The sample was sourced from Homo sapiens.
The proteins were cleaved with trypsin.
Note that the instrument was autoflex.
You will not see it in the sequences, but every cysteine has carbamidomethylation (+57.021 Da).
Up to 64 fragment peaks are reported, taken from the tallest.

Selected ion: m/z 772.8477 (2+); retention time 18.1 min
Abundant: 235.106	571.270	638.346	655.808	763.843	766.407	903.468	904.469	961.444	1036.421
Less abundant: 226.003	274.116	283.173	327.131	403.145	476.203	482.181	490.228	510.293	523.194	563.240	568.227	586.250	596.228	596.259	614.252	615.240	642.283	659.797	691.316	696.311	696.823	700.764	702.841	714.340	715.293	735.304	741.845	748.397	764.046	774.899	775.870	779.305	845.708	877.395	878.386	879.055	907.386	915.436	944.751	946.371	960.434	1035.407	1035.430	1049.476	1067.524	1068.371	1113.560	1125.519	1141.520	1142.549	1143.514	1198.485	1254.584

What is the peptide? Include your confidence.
{"YAEDYHQQYLSK": "99%"}

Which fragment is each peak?
235.106 = b2 | 510.293 = y4 | 638.346 = y5 | 655.808 = y10++ | 691.316 = y11++ | 748.397 = y6-H2O | 763.843 = prec-H2O++ | 766.407 = y6 | 779.305 = b6 | 903.468 = y7 | 1035.407 = b8 | 1198.485 = b9

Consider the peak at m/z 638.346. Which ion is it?
The peak at m/z 638.346 belongs to y5, i.e. the last 5 residues (QYLSK), charge 1+.

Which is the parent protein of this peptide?
Mitochondrial peptide methionine sulfoxide reductase (MSRA, Q9UJ68), residues 203 to 214.

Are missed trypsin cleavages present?
No missed sites.

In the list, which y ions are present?
y4, y5, y6, y7, y10 and y11.